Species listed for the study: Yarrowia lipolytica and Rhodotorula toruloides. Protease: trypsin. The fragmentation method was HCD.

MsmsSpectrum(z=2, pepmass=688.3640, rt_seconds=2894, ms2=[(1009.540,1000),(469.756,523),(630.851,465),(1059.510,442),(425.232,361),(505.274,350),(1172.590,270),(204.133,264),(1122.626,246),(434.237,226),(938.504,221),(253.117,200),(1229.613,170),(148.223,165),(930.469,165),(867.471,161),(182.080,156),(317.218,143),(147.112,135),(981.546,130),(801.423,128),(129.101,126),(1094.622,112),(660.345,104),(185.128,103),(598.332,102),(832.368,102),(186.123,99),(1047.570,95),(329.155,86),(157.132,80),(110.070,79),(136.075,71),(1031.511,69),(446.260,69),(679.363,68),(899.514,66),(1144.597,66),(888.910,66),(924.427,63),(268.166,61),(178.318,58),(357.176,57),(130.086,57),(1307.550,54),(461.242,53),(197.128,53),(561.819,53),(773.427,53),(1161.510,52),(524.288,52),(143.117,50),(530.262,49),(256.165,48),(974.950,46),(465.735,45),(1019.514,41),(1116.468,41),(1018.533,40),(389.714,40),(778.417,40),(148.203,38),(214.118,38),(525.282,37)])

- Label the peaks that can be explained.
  {"147.112": "y1+ +K", "204.133": "y2+ +G", "317.218": "y3+ +L", "446.260": "y4+ +Q(deam)", "1047.570": "y9+", "524.288": "y9++", "630.851": "y11++ +GR", "329.155": "b3+ +DGR", "525.282": "b5+ +PV", "801.423": "b7+ +YI", "930.469": "b8+ +E", "465.735": "b8++", "1059.510": "b9+ +Q(deam)", "530.262": "b9++", "1172.590": "b10+ +L", "1229.613": "b11+ +G", "129.101": "y1-H2O+", "130.086": "y1-NH3+", "186.123": "y2-H2O+", "773.427": "a7+", "1031.511": "a9+", "1144.597": "a10+", "679.363": "precursor-H2O++", "136.075": "Y immonium"}

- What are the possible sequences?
  DGRPVYIEQ(deam)LGK
Estimated probability: 99%